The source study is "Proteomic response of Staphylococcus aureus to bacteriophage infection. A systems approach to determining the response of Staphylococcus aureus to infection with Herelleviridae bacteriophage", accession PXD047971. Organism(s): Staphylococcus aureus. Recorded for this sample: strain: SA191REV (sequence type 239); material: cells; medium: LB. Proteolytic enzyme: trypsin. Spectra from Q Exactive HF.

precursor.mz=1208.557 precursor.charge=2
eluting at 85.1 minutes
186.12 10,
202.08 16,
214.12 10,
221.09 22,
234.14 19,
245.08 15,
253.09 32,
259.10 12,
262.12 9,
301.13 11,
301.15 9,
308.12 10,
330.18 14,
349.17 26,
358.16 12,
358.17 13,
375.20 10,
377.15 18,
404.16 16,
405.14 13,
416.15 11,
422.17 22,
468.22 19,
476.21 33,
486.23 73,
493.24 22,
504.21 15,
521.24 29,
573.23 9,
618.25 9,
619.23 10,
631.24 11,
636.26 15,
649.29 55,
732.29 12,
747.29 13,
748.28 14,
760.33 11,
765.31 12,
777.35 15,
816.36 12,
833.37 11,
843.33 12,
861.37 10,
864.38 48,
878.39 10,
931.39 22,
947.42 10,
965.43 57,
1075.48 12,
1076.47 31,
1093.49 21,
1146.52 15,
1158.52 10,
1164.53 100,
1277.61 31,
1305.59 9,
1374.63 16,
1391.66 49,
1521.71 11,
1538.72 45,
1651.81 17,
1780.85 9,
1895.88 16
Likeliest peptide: YGSNVDELFNIAQTSQYHDSK (0.98)
Mods: none
Formula: C105H154N28O38
Calculated mass: 2415.0979 Da
Bonds covered: 18 of 20
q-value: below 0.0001
From protein: Aerobic glycerol-3-phosphate dehydrogenase (glpD, Q99UH2)
Protein positions: 451-471
Protein's organism: Staphylococcus aureus
Observed mass: 2415.099 Da
Annotated peaks:
186.12 10 = NV-CO internal,
202.08 16 = SN internal,
214.12 10 = NV internal,
221.09 22 = b2,
234.14 19 = y2,
245.08 15 = DE internal,
253.09 32 = HD internal,
259.10 12 = GSN internal,
262.12 9 = FN internal,
301.13 11 = YH internal,
301.15 9 = SNV internal,
308.12 10 = b3,
330.18 14 = unknown,
349.17 26 = y3,
358.16 12 = DEL internal,
358.17 13 = GSNV internal,
375.20 10 = LFN internal,
377.15 18 = unknown,
404.16 16 = b4-H2O,
405.14 13 = b4-NH3,
416.15 11 = unknown,
422.17 22 = b4,
468.22 19 = y4-H2O,
476.21 33 = unknown,
486.23 73 = y4,
493.24 22 = a5,
504.21 15 = b5-NH3,
521.24 29 = b5,
573.23 9 = unknown,
618.25 9 = b6-H2O,
619.23 10 = unknown,
631.24 11 = unknown,
636.26 15 = b6,
649.29 55 = y5,
732.29 12 = unknown,
747.29 13 = b7-H2O,
748.28 14 = b7-NH3,
760.33 11 = y6-NH3,
765.31 12 = b7,
777.35 15 = y6,
816.36 12 = unknown,
833.37 11 = unknown,
843.33 12 = unknown,
861.37 10 = b8-NH3,
864.38 48 = y7,
878.39 10 = b8,
931.39 22 = unknown,
947.42 10 = y8-H2O,
965.43 57 = y8,
1075.48 12 = y9-H2O,
1076.47 31 = y9-NH3,
1093.49 21 = y9,
1146.52 15 = y10-H2O,
1158.52 10 = unknown,
1164.53 100 = y10,
1277.61 31 = y11,
1305.59 9 = unknown,
1374.63 16 = y12-NH3,
1391.66 49 = y12,
1521.71 11 = y13-NH3,
1538.72 45 = y13,
1651.81 17 = y14,
1780.85 9 = y15,
1895.88 16 = y16